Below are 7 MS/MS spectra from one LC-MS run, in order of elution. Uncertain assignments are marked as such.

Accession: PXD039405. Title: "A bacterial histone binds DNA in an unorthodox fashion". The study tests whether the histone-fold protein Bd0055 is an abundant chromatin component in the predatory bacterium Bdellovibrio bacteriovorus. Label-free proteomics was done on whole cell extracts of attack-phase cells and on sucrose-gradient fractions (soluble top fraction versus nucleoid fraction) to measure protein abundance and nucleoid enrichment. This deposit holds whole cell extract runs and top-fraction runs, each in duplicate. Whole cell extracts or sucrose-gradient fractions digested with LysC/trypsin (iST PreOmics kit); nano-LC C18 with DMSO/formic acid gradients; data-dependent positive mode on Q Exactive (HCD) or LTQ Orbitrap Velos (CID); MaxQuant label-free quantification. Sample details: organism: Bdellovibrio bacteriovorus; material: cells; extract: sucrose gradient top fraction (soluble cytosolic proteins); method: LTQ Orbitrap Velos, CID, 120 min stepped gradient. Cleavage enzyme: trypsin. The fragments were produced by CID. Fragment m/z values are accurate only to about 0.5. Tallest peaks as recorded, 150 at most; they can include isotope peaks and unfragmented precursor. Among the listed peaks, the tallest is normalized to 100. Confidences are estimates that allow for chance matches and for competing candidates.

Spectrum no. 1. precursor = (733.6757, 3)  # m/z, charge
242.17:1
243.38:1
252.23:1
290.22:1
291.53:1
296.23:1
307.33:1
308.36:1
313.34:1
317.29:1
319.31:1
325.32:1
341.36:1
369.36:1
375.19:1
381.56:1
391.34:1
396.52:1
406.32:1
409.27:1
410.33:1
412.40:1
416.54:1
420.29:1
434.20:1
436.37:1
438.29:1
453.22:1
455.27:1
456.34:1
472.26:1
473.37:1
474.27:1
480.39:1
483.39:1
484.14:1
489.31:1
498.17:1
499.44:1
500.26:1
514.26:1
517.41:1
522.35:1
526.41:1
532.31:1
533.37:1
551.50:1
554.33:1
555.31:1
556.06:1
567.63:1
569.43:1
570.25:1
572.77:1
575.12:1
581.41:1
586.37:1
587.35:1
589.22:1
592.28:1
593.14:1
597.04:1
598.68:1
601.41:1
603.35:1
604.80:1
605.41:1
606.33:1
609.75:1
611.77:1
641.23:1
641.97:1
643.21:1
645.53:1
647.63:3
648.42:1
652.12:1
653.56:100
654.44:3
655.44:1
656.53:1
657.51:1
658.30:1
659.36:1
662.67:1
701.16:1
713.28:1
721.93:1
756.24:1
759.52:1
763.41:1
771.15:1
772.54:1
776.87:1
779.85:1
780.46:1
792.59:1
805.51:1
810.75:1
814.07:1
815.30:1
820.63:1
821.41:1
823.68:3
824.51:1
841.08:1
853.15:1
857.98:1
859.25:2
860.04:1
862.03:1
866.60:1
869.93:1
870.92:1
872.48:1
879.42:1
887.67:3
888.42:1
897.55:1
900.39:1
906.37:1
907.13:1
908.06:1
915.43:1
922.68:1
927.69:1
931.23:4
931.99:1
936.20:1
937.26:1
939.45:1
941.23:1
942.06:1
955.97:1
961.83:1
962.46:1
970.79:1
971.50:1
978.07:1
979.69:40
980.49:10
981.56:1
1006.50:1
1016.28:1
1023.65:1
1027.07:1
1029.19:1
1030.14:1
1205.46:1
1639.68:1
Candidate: AAVPSGASTGAHEAC[Carbamidomethyl]ELRDGDK - 60%
Peak identities: 653.56: y_19^3+, 823.68: y_15^2+, 887.67: y_17^2+, 931.23: y_18^2+, 979.69: y_19^2+

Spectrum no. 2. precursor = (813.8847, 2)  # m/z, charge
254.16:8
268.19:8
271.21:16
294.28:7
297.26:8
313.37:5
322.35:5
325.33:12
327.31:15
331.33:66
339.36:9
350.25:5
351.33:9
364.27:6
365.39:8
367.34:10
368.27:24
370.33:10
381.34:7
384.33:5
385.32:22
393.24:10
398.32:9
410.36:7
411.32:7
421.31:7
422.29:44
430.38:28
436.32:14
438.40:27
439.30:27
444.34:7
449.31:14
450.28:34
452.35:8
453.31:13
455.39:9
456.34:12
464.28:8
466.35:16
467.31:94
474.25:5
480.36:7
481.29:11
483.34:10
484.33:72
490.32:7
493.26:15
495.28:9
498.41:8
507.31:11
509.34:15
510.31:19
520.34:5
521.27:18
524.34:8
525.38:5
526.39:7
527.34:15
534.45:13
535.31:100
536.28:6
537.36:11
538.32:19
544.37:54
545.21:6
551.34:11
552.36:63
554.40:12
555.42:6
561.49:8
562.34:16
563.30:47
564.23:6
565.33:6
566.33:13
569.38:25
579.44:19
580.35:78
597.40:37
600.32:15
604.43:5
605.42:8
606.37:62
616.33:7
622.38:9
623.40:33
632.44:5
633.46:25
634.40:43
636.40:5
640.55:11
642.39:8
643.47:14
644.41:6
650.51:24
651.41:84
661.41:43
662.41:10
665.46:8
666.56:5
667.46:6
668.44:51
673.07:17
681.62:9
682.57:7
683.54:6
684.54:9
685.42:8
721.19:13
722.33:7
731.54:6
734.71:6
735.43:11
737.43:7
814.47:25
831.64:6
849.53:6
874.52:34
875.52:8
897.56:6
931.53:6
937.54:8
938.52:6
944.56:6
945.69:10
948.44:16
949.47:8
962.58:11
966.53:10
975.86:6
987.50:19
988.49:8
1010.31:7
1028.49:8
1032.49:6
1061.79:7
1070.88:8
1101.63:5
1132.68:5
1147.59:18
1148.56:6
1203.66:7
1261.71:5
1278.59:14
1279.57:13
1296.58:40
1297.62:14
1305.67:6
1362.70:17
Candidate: TYGGTC[Carbamidomethyl]LNVGC[Carbamidomethyl]IPSK - 90%
Peak identities: 294.28: a_3, 322.35: b_3, 331.33: y_3, 444.34: y_4, 452.35: a_5, 480.36: b_5, 604.43: y_5, 622.38: b_6-18, 643.47: y_6-18, 661.41: y_6, 662.41: y_6 isotope, 735.43: b_7-18, 849.53: b_8-18, 874.52: y_8, 875.52: y_8 isotope, 948.44: b_9-18, 966.53: b_9, 987.50: y_9, 988.49: y_9 isotope, 1147.59: y_10, 1148.56: y_10 isotope, 1278.59: b_12-18, 1296.58: b_12, 1297.62: b_12 isotope, 1305.67: y_12, 1362.70: y_13

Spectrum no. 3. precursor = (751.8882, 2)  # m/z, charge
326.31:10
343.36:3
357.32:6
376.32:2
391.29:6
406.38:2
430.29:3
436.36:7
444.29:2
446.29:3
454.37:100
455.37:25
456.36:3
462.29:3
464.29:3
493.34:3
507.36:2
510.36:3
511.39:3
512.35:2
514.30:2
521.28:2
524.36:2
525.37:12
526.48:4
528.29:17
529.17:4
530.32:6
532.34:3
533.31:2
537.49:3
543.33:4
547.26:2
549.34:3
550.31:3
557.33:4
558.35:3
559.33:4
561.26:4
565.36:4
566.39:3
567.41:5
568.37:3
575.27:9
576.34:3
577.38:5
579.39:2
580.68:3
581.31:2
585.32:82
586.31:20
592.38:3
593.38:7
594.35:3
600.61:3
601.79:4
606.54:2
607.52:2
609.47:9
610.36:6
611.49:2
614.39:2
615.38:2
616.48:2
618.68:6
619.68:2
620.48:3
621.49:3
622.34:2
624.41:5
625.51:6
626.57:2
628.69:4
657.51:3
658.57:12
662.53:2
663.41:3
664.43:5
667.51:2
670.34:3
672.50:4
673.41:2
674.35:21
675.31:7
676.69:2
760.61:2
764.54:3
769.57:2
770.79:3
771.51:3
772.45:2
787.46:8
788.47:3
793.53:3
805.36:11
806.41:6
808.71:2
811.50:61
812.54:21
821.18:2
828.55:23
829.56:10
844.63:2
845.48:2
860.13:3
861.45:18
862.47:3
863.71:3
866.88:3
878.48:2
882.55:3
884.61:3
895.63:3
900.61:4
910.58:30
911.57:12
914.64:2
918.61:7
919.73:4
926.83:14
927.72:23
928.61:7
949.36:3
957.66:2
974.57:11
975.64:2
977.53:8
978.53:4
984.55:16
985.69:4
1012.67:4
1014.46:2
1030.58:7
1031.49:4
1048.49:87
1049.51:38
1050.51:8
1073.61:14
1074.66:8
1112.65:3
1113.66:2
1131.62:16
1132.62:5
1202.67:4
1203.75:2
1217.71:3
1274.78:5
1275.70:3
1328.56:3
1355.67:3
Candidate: DLGGSYVLIGHSER - 99%
Peak identities: 391.29: y_3, 430.29: b_5, 528.29: y_4, 529.17: y_4 isotope, 575.27: b_6-18, 576.34: b_6-18 isotope, 585.32: y_5, 586.31: y_5 isotope, 593.38: b_6, 594.35: b_6 isotope, 609.47: y_11^2+, 674.35: b_7-18, 675.31: b_7-18 isotope, 787.46: b_8-18, 788.47: b_8-18 isotope, 805.36: b_8, 806.41: b_8 isotope, 811.50: y_7, 812.54: y_7 isotope, 910.58: y_8, 911.57: y_8 isotope, 918.61: b_9, 919.73: b_9 isotope, 1073.61: y_9, 1074.66: y_9 isotope, 1112.65: b_11, 1113.66: b_11 isotope, 1217.71: y_11, 1274.78: y_12, 1275.70: y_12 isotope

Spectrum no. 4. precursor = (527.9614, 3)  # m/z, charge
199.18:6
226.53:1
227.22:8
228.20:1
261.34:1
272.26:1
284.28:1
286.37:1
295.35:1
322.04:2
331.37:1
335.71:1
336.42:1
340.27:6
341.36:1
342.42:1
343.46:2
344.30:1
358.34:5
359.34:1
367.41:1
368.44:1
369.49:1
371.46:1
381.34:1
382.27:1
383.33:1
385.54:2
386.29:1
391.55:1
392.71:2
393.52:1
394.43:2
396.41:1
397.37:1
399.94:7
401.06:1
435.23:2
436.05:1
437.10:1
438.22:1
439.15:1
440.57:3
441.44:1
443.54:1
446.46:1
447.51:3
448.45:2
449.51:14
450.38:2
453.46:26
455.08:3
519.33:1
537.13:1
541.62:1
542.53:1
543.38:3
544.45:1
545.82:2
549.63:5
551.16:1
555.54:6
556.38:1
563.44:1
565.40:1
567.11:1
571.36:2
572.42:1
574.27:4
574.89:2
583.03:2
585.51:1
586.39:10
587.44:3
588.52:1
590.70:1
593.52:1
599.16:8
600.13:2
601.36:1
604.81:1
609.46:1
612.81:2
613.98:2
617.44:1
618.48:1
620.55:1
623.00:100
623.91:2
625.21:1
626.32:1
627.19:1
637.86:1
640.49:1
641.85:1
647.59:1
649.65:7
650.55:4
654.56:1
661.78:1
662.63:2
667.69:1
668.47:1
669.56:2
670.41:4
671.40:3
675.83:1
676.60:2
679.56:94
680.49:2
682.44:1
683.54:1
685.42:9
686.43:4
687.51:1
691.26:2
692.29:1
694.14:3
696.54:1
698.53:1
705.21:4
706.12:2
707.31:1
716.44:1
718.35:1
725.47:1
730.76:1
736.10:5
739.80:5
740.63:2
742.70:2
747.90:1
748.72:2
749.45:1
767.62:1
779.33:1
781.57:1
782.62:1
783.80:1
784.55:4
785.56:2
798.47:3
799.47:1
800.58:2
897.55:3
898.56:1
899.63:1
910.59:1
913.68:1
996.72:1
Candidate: DREGIVQVVLDPNK - 99%
Peak identities: 340.27: y_3-18, 358.34: y_3, 359.34: y_3 isotope, 399.94: b_7^2+, 449.51: b_8^2+, 543.38: a_5, 555.54: b_10^2+, 586.39: y_5, 587.44: y_5 isotope, 612.81: b_11^2+, 670.41: b_6, 685.42: y_6, 686.43: y_6 isotope, 784.55: y_7, 785.56: y_7 isotope, 798.47: b_7, 799.47: b_7 isotope, 897.55: b_8, 898.56: b_8 isotope

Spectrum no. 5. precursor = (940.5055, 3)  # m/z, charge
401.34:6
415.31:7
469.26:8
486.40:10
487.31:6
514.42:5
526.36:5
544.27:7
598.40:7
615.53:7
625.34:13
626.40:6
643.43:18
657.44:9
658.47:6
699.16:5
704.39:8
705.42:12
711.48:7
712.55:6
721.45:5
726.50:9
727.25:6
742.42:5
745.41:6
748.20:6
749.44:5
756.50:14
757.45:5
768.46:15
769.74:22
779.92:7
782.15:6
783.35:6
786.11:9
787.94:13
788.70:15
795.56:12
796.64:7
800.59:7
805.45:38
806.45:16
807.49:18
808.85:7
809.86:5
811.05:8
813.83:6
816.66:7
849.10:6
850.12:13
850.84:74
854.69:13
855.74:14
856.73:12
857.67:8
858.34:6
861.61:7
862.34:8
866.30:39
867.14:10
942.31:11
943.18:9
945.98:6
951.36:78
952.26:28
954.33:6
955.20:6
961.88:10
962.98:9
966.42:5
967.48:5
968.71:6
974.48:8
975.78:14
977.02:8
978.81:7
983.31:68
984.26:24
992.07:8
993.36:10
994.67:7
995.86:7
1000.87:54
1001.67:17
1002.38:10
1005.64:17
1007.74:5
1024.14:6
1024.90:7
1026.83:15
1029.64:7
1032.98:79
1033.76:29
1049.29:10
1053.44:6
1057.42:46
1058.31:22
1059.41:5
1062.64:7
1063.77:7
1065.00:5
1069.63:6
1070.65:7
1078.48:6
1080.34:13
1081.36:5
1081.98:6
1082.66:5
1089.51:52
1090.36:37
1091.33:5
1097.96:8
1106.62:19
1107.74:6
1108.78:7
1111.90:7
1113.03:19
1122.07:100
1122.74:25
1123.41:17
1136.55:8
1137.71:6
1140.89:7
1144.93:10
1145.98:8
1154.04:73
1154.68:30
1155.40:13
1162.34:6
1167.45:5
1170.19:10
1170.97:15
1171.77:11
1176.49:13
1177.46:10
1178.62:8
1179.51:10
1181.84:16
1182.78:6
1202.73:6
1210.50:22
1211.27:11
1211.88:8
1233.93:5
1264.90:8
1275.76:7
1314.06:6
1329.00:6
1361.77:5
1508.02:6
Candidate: VGDEIEIIGIRPTQKTTVTGIEM[Oxidation]FR - 90%
Peak identities: 469.26: y_3, 625.34: b_6-18, 626.40: b_6-18 isotope, 643.43: b_6, 711.48: y_5, 756.50: b_7, 757.45: b_7 isotope, 768.46: y_6, 769.74: y_20^3+, 1026.83: b_19^2+, 1032.98: y_18^2+, 1069.63: y_9, 1089.51: y_19^2+, 1154.04: y_20^2+, 1176.49: b_22^2+, 1210.50: y_21^2+

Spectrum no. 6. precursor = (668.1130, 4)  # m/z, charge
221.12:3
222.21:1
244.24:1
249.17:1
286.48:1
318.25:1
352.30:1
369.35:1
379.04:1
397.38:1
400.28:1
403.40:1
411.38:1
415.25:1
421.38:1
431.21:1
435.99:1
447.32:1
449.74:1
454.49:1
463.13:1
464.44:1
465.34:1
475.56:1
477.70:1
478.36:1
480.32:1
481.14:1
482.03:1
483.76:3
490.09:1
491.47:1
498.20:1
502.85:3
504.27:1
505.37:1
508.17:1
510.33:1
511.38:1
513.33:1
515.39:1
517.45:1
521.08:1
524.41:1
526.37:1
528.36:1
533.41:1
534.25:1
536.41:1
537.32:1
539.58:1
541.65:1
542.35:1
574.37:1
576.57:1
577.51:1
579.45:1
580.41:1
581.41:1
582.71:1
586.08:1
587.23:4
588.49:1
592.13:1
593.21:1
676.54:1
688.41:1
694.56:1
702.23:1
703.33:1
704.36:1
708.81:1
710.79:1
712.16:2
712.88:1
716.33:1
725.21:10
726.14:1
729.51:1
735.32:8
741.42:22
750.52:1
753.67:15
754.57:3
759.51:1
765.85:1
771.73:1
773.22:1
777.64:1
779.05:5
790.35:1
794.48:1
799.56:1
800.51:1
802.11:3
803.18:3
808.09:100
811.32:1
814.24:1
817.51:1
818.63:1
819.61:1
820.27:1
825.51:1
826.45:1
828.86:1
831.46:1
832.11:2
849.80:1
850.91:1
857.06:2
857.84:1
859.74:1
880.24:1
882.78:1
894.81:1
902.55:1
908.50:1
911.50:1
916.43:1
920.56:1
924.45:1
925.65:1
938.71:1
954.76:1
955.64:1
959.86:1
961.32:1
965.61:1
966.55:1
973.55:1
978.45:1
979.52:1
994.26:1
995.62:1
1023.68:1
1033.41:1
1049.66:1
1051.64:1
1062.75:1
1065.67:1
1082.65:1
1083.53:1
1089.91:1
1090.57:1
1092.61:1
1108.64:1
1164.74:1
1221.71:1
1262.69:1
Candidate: TFSIPHGGGGPGVGPIGVGAHLAEFLPK - 90%
Peak identities: 221.12: a_2, 483.76: y_14^3+, 502.85: y_15^3+, 587.23: y_18^3+, 725.21: y_14^2+, 741.42: y_24^3+, 753.67: y_15^2+, 779.05: y_25^3+, 808.09: y_26^3+

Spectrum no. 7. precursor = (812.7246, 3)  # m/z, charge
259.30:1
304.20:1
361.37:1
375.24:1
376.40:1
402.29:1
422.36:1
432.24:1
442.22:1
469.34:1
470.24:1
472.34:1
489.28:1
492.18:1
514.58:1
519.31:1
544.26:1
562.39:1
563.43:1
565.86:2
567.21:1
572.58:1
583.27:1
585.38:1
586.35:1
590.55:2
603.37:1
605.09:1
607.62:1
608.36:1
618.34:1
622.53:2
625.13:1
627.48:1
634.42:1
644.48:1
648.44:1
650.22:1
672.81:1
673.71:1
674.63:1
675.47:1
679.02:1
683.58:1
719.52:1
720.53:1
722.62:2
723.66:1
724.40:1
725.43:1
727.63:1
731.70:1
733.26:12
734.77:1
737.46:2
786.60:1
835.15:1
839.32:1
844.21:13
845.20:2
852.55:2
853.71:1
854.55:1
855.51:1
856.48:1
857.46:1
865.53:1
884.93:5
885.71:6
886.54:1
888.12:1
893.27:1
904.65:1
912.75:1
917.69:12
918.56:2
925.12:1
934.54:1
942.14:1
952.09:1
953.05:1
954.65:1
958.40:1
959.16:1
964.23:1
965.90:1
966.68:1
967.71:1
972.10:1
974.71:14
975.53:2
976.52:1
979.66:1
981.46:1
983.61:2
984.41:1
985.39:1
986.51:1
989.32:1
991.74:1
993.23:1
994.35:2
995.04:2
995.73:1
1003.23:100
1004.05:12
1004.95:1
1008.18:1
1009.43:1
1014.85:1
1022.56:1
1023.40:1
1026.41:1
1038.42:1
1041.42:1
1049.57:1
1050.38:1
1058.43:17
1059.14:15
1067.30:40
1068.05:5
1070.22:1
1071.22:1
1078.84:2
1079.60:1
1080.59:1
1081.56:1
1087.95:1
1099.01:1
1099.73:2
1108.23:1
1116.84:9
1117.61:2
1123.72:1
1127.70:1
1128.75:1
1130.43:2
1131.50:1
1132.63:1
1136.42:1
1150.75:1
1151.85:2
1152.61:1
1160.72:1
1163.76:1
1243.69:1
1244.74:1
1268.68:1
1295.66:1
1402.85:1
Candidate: GFVQGNFDQSLLFMDEADFKK - 98%
Peak identities: 565.86: y_9^2+, 590.55: y_5-18, 722.62: y_12^2+, 733.26: b_7-17, 844.21: y_14^2+, 917.69: y_15^2+, 974.71: y_16^2+, 1003.23: y_17^2+, 1058.43: y_18-18^2+ or y_18-17^2+, 1067.30: y_18^2+, 1116.84: y_19^2+, 1130.43: y_9, 1131.50: y_9 isotope